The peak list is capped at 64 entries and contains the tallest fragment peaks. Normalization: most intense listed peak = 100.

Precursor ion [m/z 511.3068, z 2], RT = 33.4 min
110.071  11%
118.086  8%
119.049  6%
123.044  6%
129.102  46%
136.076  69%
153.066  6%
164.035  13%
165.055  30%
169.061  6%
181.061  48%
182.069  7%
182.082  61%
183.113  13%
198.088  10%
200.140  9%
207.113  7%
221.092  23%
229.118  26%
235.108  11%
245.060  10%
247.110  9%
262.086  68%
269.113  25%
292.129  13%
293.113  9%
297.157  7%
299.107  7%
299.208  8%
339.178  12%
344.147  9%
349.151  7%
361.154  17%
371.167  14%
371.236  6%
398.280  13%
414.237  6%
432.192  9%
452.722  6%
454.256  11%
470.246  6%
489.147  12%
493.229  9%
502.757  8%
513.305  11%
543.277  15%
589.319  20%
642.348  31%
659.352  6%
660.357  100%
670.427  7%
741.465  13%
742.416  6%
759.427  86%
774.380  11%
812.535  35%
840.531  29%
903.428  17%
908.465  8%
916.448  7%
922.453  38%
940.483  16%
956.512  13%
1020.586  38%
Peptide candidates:
  TKKALQAVY (strong)
Mods: none
Error: +2.2 ppm
Protein match: Complement factor B (CFB, P00751)
Location: 355-363
Observed mass: 1020.599 Da
Peaks accounted for: imm Y at 136.08, y1 at 182.08, b7^2 at 371.24, b6 at 670.43, b7 at 741.47, a8 at 812.54, b8 at 840.53

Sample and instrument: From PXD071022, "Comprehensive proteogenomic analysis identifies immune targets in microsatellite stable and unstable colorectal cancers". The sample analysed here came from Homo sapiens. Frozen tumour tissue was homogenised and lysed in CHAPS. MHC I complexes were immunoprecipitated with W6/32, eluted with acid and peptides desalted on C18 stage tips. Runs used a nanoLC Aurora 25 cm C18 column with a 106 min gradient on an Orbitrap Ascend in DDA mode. Sample details: material: primary tumor tissue (colon); clinical group: colorectal adenocarcinoma; extract: HLA class I peptides (W6/32 immunoprecipitation). Prep note: protease digestion skipped. Data acquired on Orbitrap Ascend.